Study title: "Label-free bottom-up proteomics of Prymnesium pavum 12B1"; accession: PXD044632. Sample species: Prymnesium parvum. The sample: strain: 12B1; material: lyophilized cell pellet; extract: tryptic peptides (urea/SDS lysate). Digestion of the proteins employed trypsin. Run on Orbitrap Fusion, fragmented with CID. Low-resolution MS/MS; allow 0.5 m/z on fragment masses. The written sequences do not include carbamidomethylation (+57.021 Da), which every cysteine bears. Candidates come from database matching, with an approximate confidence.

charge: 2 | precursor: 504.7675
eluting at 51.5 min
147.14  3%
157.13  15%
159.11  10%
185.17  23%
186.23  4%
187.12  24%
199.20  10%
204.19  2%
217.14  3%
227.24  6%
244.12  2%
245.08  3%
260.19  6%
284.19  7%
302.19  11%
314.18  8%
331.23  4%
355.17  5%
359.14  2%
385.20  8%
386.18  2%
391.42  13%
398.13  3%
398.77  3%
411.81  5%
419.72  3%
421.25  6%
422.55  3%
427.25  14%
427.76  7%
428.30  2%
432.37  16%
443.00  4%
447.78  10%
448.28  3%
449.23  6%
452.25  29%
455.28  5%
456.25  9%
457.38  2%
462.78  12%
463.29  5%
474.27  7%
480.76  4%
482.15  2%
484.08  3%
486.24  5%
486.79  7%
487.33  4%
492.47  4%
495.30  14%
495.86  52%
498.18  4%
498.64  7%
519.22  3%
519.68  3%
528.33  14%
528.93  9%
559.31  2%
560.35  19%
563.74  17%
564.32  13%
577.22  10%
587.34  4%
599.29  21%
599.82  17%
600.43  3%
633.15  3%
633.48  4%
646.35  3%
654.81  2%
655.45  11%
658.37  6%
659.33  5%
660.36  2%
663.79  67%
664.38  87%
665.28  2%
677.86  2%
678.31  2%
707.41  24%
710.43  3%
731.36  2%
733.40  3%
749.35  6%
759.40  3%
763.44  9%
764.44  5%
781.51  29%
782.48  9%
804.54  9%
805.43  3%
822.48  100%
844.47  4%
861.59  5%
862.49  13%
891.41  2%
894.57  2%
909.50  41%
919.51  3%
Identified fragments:
mz,ion
147.14,y1
260.19,y2
331.23,y3
432.37,y4
560.35,y5
707.41,y6
822.48,y7
909.50,y8
187.12,b2
302.19,b3
449.23,b4
577.22,b5
678.31,b6
749.35,b7
862.49,b8
284.19,b3-18
559.31,b5-18
731.36,b7-18
844.47,b8-18
159.11,a2
421.25,a4
495.86,parent-18^2+
Rank 1: VSDFQTALK, secure, 99%
Mods: none | Elemental formula: C45H73N11O15 | Calculated mass: 1007.5288 Da | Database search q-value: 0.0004 | Source protein: Heterokaryon incompatibility domain-containing protein (AB1Y20_018942, A0AB34JPV5) | Protein positions: 302-310 | Taxon: Prymnesium parvum | Measured neutral mass: 1007.520 Da | Order not fixed by the main ion series: none